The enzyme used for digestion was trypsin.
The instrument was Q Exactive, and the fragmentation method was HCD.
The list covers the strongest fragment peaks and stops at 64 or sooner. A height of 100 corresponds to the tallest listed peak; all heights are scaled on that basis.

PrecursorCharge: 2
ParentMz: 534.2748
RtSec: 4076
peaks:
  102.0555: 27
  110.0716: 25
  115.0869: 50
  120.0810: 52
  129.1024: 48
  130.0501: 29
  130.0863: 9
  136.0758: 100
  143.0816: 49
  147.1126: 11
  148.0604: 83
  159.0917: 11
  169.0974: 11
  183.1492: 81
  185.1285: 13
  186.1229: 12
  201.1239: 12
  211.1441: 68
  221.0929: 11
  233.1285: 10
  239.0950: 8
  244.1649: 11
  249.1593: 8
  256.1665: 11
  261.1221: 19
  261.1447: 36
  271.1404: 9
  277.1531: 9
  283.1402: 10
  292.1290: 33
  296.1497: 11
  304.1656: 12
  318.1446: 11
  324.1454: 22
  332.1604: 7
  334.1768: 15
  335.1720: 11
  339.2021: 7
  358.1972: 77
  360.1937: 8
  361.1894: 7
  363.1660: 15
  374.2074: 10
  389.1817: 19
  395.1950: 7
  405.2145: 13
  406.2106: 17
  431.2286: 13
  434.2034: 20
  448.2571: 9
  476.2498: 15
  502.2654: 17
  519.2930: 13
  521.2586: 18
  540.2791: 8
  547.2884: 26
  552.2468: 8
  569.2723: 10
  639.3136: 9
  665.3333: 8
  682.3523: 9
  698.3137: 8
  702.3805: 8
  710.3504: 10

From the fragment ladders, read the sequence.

At charge 2+, a precursor m/z of 534.2748 gives a neutral mass of 1066.535 Da.

y ions, from the C-terminus, starting at water plus a proton (19.018):
y1 148.0604: +129.0426 = E
y2 261.1447: +113.0843 = L/I
y3 358.1972: +97.0525 = P
y4 521.2586: +163.0614 = Y
Intact peptide (MH+) less the final y ion: 546.28 = residues not identified by this step

b ions read from the N-terminal end; the starting point is a proton (1.007):
b2 143.0816: +142.0743 = a gap consistent with A + A
b ion 271.1404: +128.0588 = a gap consistent with Q, or A + G
b ion 434.2034: +163.0630 = Y
b ion 547.2884: +113.0850 = L/I
b ion 710.3504: +163.0620 = Y
Mass difference, last b ion to MH+ minus H2O: 339.18 = residues not identified by this step

What the steps support is <gap 142.0743><gap 128.0588>YLYPLE; they leave the rest open. Leu and Ile weigh the same, so both are written L.

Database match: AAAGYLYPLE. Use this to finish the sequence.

AA weighs 142.074, for the gap of 142.0743.
AG weighs 128.059, for the gap of 128.0588.
Peptide mass: 1066.534 Da (calculated).

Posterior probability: 99%
Peak identities: 102.0555 immonium E, 115.0869 a2, 130.0501 y1-H2O, 136.0758 immonium Y, 143.0816 b2, 148.0604 y1, 186.1229 a3, 261.1447 y2, 271.1404 b4, 292.1290 internal AGY, 334.1768 internal GYL, 358.1972 y3, 363.1660 internal AAGY, 374.2074 internal LYP, 405.2145 internal AGYL, 406.2106 a5, 434.2034 b5, 519.2930 a6, 521.2586 y4, 547.2884 b6, 682.3523 a7, 710.3504 b7